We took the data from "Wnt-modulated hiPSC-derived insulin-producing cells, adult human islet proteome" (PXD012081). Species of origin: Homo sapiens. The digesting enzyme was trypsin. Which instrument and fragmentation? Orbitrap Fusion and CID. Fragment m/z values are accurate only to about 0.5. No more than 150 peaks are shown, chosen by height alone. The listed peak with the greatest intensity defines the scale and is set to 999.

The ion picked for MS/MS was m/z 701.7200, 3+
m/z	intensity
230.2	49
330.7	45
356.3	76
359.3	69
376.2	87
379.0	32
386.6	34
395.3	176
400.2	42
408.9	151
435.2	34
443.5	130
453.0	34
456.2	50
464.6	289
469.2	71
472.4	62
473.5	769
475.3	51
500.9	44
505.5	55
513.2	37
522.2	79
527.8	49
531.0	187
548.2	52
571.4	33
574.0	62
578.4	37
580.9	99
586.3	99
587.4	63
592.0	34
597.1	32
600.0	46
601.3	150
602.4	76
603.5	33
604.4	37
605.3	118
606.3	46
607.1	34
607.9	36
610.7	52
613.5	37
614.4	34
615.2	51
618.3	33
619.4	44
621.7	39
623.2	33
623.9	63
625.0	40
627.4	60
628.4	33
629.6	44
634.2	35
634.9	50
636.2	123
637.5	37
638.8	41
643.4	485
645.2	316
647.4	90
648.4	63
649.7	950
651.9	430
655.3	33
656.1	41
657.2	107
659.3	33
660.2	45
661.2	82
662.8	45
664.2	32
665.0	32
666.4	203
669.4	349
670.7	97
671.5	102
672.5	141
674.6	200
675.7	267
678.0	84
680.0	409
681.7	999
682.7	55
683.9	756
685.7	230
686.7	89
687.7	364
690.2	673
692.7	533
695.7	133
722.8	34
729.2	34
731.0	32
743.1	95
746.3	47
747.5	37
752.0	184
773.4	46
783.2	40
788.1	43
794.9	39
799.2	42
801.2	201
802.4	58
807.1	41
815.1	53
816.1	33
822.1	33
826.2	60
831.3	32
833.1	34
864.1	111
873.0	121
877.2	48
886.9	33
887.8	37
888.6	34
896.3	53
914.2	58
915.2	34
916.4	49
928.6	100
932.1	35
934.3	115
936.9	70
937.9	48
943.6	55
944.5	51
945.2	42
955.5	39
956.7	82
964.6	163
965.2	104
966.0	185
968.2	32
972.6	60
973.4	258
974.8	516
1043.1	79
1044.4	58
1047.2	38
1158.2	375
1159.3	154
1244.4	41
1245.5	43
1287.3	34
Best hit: (tmt)-ELEAELEDERK(tmt)QR
ID confidence: very high, 99%
Also possible: nothing close
Elemental formula: C83[13C]8H153N23[15N]2O31
Monoisotopic mass: 2102.1373 Da
Precursor mass error: +0.4 ppm
Cleavages seen: 9 of 12
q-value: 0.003
Precursor neutral mass: 2102.138 Da
Order taken from the database: L6-E7, R10-Q12
Fragment assignments:
  359.3 b1
  408.9 y4^2
  472.4 b2
  473.5 y5^2
  531.0 y6^2
  586.3 y7-H2O^2
  601.3 b3
  602.4 b3 iso1
  651.9 y8^2
  672.5 b4
  695.7 prec-H2O^3
  743.1 y10-H2O^2
  752.0 y10^2
  801.2 b5
  802.4 b5 iso1
  864.1 y12-H2O^2
  873.0 y12^2
  928.6 y5-NH3
  965.2 b12^2